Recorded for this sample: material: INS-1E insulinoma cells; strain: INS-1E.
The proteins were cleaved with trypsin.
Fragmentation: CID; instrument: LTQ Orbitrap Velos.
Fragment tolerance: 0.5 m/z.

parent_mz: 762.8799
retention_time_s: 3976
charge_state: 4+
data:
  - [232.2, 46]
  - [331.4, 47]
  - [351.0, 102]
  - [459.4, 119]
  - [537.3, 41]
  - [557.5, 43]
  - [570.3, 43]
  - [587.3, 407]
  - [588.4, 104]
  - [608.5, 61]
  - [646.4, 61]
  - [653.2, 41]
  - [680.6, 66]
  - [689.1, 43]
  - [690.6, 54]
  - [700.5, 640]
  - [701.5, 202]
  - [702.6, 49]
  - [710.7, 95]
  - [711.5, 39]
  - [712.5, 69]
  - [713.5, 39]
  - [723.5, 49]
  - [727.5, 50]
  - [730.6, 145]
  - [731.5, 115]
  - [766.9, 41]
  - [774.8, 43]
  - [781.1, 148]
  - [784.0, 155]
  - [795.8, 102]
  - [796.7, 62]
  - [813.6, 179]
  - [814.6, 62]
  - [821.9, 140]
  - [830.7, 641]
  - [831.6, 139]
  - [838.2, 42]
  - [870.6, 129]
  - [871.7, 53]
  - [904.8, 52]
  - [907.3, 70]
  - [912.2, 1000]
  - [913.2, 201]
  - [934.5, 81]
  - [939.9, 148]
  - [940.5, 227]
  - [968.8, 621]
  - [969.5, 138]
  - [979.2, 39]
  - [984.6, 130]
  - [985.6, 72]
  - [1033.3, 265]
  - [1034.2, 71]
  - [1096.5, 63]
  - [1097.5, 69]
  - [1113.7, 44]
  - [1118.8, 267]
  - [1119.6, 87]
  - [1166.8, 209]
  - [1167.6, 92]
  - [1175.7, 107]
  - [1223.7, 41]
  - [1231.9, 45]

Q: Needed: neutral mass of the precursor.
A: From (m/z − 1.00728) × 4 we get 3047.490 Da.

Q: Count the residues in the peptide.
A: Residues: 24.

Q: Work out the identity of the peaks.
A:
232.2: y2
331.4: y3
351.0: y6^2
459.4: y4
557.5: y10^2
570.3: y5-NH3
587.3: y5
588.4: y5 isotope
700.5: y6
701.5: y6 isotope
723.5: b10^2
781.1: b11^2
813.6: y7
814.6: y7 isotope
830.7: b12^2
838.2: y15^2
870.6: y8
871.7: y8 isotope
912.2: b13^2
968.8: b14^2
984.6: y9
985.6: y9 isotope
1033.3: b15^2
1113.7: y10
1118.8: b17^2
1231.9: b19^2

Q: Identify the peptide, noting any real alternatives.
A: [iTRAQ8plex]-VVNDDC[Carbamidomethyl]THEADVYIENGIIQQVGR, secure

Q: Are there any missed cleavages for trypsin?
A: Zero.

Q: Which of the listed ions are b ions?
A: b10, b11, b12, b13, b14, b15, b17 and b19.

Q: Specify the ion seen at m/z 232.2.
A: The ion at m/z 232.2 is y2, corresponding to the last 2 residues (GR), charge 1+.